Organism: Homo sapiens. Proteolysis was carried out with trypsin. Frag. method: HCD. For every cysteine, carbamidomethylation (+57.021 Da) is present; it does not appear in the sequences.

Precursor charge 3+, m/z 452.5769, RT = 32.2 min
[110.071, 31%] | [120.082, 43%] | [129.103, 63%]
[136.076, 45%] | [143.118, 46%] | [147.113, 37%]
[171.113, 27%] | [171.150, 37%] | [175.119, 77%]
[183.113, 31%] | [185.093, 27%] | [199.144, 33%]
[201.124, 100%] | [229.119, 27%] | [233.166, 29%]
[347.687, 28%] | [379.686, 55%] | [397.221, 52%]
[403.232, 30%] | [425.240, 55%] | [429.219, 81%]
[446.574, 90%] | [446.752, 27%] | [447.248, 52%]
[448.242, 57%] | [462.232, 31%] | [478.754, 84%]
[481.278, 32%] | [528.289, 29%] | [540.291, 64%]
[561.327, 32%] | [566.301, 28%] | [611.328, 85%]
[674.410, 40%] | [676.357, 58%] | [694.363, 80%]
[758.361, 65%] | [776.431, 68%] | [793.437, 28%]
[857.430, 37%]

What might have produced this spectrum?
QTAVVVM(+15.99)AHLDR [confident]

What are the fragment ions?
y1 175.119; y3 403.232; y4 540.291; y5 611.328; y6 758.361; y6^2 379.686; y7 857.430; y7^2 429.219; y8^2 478.754; y9^2 528.289; y6-64 694.363; y6-64^2 347.687; y7-64 793.437; y7-64^2 397.221; y8-64^2 446.752; b5-18 481.278; p-18^3 446.574; H immonium 110.071

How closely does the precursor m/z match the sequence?
Theoretical m/z 452.5748; mass error +4.5 ppm.